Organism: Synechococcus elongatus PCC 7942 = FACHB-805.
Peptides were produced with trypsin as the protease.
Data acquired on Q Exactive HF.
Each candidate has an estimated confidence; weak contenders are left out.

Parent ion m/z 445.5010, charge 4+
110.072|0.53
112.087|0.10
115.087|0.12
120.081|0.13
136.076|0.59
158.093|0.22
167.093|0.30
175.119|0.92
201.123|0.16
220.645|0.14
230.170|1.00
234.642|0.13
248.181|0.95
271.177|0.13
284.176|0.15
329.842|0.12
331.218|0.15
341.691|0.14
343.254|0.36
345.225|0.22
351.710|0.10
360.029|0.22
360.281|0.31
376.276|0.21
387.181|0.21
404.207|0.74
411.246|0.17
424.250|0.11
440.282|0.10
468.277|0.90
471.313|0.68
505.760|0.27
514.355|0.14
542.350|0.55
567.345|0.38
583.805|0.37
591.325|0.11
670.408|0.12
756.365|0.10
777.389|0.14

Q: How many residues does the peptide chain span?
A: The peptide has 14 residues.

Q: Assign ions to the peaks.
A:
m/z 110.072: immonium H
m/z 112.087: immonium R-NH3
m/z 158.093: y1-NH3
m/z 175.119: y1
m/z 230.170: cleaved tag
m/z 341.691: y5²⁺
m/z 343.254: b1
m/z 411.246: y3
m/z 471.313: b2
m/z 505.760: y8²⁺
m/z 514.355: a3
m/z 542.350: b3
m/z 583.805: y10²⁺
m/z 670.408: b5

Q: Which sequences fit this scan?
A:
- (tmt)-LQAAGVVNDRDVHR - almost certain

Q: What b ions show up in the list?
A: b1, b2, b3 and b5.

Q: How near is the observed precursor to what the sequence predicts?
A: Taking 445.5010 as the calculated m/z, the error equals -0.1 ppm.

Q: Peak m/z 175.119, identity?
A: m/z: 175.119 | Ion: y1 | Description: the last residue (R), charge 1+

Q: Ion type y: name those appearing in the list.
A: y1, y3, y5, y8 and y10.